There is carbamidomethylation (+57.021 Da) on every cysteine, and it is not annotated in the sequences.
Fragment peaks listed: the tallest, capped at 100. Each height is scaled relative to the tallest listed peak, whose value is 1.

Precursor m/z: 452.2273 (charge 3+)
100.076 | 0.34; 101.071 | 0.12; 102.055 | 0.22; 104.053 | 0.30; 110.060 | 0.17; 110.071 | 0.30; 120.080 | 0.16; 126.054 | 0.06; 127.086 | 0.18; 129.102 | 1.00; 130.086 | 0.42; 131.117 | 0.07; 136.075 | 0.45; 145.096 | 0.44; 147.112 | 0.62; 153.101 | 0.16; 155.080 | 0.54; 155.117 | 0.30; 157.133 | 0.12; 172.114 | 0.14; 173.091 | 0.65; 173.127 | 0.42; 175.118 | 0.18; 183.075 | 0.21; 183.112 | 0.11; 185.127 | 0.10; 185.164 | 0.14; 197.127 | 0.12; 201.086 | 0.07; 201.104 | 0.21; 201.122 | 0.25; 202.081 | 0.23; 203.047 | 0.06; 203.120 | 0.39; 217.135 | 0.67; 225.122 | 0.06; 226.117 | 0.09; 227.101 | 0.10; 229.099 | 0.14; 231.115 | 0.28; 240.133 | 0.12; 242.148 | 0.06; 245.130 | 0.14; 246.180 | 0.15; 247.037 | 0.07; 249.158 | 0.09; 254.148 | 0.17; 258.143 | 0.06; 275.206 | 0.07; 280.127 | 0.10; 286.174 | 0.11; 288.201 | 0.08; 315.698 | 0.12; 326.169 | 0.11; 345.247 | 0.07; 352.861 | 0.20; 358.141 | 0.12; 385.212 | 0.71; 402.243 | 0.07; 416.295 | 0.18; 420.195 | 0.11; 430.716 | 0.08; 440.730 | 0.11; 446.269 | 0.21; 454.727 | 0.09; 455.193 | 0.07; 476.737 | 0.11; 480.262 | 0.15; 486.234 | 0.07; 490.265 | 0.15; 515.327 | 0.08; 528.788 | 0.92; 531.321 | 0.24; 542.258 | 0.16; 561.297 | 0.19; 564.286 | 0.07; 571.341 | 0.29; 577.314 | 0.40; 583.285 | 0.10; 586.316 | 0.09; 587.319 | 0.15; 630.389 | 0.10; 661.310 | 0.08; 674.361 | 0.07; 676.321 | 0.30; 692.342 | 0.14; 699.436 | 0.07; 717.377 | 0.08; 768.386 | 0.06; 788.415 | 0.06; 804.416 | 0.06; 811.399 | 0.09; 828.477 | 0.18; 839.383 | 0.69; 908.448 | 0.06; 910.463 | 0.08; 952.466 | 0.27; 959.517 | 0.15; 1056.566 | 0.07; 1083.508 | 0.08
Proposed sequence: ATVMIYDDGNKK, very high, 99%
Calculated mass: 1353.6599 Da
Precursor error: +0.2 ppm
Share of listed intensity explained: 34%
Bonds covered: 9 of 11
Order taken from the database: A1-T2, G9-N10
Fragment matches: 129.102 -> y1-H2O, 839.383 -> y7, 173.091 -> b2, 147.112 -> y1, 155.080 -> b2-H2O, 136.075 -> immonium Y, 145.096 -> a2, 130.086 -> y1-NH3, 676.321 -> y6, 104.053 -> immonium M, 952.466 -> y8, 446.269 -> y4, 561.297 -> y5, 254.148 -> b3-H2O, 542.258 -> y9^2, 420.195 -> y7^2, 476.737 -> y8^2, 1083.508 -> y9, 275.206 -> y2
Likely interfering peptide: EAPPMEKPEVVK, charge 3, m/z 451.91; its peaks: 201.086 -> b2, 246.180 -> y2, 345.247 -> y3, 571.341 -> y5, 699.436 -> y6, 828.477 -> y7, 959.517 -> y8, 1056.566 -> y9

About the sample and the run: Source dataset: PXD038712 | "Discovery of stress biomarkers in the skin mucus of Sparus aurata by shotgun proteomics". Sample from Sparus aurata. The proteins were cleaved with trypsin. The mass spectrometer used for acquisition was Q Exactive.